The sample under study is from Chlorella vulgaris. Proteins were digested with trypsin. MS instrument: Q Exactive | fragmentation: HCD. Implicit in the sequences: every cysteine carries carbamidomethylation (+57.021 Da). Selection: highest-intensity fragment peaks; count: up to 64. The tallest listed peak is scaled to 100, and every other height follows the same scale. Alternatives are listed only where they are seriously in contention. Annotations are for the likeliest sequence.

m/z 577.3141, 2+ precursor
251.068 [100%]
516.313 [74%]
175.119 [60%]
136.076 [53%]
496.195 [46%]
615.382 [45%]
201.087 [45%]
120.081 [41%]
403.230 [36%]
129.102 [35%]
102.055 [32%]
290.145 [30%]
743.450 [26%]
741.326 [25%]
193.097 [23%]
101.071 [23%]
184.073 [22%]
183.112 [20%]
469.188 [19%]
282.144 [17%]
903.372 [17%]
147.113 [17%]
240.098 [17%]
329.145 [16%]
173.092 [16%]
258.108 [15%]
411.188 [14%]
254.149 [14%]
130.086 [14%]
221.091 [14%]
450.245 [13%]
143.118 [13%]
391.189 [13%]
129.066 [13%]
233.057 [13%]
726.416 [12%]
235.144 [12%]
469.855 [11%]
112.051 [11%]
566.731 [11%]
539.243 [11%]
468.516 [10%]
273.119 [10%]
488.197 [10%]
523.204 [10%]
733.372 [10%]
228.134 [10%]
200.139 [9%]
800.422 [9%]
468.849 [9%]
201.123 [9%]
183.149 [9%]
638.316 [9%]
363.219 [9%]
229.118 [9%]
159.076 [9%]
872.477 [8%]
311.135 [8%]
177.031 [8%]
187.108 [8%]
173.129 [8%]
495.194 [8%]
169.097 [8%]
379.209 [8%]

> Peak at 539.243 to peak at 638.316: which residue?
It works out to 99.073, which fits valine (V) (residue mass 99.068).

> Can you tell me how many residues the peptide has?
10 amino acid residues.

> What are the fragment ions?
175.119 -> y1, 290.145 -> y2, 403.230 -> y3, 516.313 -> y4, 615.382 -> y5, 872.477 -> y7, 282.144 -> b3, 411.188 -> b4, 539.243 -> b5, 638.316 -> b6, 273.119 -> y2-17, 726.416 -> y6-17, 363.219 -> y6-18^2+, 193.097 -> b2-18, 183.112 -> a2, 254.149 -> a3, 311.135 -> internal AEQ-18, 329.145 -> internal AEQ, 101.071 -> immonium Q, 102.055 -> immonium E

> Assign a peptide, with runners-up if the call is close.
{"(pyro)-QVAEQVLIDR": 0.99}